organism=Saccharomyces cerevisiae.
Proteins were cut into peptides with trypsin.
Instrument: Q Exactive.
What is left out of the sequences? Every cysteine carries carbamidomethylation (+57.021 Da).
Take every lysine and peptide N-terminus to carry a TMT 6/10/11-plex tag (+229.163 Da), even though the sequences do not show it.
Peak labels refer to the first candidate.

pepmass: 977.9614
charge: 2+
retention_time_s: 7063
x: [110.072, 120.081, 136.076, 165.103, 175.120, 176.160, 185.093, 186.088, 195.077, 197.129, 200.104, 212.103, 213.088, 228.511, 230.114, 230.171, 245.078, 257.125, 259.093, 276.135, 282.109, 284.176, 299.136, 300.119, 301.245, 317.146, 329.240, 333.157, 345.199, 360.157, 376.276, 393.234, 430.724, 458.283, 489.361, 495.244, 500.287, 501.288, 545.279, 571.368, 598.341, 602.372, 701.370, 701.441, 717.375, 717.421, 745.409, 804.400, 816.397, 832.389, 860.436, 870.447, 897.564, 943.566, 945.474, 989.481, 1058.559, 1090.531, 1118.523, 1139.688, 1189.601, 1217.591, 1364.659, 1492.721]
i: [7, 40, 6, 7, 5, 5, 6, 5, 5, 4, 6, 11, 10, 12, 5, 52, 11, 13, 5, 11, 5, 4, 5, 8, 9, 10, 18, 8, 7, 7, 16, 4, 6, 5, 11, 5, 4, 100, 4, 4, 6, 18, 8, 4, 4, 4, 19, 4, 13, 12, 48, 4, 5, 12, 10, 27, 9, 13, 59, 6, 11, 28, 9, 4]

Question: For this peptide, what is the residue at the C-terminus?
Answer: Serine [S].

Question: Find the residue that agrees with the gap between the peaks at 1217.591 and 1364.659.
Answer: The residue mass of phenylalanine (F) is 147.068, which matches the gap of 147.068.

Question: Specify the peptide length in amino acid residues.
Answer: Residues: 16.

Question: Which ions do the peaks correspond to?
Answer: [(120.08, "immonium F"), (185.09, "DP-CO internal"), (186.09, "QG internal"), (200.10, "AQ internal"), (212.10, "QT-H2O internal"), (213.09, "DP internal"), (230.11, "QT internal"), (230.17, "whole tag"), (245.08, "DE internal"), (257.13, "QGA internal"), (259.09, "EE internal"), (276.14, "FQ internal"), (301.25, "a(1)"), (317.15, "y(3)-H2O"), (329.24, "b(1)"), (333.16, "FQG internal"), (360.16, "DPF internal"), (501.29, "b(3)"), (598.34, "b(4)"), (745.41, "b(5)"), (860.44, "b(6)"), (989.48, "b(7)"), (1090.53, "a(8)"), (1118.52, "b(8)"), (1189.60, "a(9)"), (1217.59, "b(9)"), (1364.66, "b(10)"), (1492.72, "b(11)")]

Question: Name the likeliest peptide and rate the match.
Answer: VGDPFDEEVFQGAQTS
Probability: 99%
Close rivals: none close

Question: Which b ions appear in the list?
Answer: b1, b3, b4, b5, b6, b7, b8, b9, b10 and b11.

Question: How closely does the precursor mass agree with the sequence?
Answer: The theoretical m/z is 977.9652, which gives an error of -3.9 ppm.

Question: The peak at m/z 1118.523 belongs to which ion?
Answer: m/z 1118.523 = b(8); the first 8 residues (VGDPFDEE), charge 1+.